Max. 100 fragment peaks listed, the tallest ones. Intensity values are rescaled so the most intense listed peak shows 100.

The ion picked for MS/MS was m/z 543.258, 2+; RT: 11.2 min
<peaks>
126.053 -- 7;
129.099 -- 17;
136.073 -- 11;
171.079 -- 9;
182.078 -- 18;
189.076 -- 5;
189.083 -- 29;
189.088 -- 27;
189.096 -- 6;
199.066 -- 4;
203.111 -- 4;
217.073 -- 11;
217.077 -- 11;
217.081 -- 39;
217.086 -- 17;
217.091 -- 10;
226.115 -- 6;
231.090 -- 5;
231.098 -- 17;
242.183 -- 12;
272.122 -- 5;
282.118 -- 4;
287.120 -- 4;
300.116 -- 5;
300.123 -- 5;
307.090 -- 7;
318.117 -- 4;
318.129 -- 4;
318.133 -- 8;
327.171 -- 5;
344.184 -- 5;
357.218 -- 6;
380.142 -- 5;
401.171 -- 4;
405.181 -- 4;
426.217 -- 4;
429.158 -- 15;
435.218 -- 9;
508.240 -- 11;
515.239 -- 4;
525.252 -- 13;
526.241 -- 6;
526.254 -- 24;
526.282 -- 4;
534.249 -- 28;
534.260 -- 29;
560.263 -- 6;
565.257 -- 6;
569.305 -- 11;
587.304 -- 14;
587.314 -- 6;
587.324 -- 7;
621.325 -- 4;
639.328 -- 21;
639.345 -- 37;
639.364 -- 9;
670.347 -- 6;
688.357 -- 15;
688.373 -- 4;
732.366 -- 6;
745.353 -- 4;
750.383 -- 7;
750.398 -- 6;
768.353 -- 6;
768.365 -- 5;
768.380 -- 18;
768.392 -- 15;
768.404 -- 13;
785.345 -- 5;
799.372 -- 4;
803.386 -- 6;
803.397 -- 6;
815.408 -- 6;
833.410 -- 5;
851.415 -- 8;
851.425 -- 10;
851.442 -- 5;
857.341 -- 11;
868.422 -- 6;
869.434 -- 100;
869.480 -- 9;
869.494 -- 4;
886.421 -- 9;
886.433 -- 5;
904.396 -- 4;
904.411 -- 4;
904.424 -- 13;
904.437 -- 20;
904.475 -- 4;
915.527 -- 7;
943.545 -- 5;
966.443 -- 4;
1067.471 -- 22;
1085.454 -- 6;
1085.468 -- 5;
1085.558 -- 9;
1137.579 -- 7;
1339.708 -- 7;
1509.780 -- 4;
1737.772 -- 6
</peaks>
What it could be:
#1 SETELKDTY (0.98)
Theoretical neutral mass: 1084.4924 Da; Matched intensity: 45%; Cleavages seen: 7 of 8; Organism: Homo sapiens; Observed mass: 1084.501 Da
Ion assignments:
ion	m/z
y1	182.08
y4	526.25
y5	639.33
y6	768.38
y7	869.43
y7²⁺	435.22
b2	217.08
b3	318.13
b5	560.26
b6	688.36
b7	803.39
b8	904.42
y3-H2O	380.14
y4-H2O	508.24
y5-H2O	621.33
y6-H2O	750.38
y7-H2O	851.42
y7-H2O²⁺	426.22
b2-H2O	199.07
b3-H2O	300.12
b4-H2O	429.16
b6-H2O	670.35
b7-H2O	785.35
b8-H2O	886.42
a2	189.09
precursor-H2O²⁺	534.25
ET internal	231.10
LK internal	242.18
TEL internal	344.18
LKD internal	357.22
immonium Y	136.07

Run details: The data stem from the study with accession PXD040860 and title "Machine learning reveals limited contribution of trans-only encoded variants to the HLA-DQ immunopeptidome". The sample was taken from Homo sapiens. Sample details: run type: fraction series; strain: IHW09061; material: HLA-homozygous B lymphoblastoid cells; medium: RPMI with 15% fetal bovine serum and sodium pyruvate; extract: HLA-DQ-bound peptides (SPVL3 antibody affinity eluate); fraction: RP-HPLC fraction 16. No protease was added before measurement. The mass spectrometer used for acquisition was TripleTOF 5600.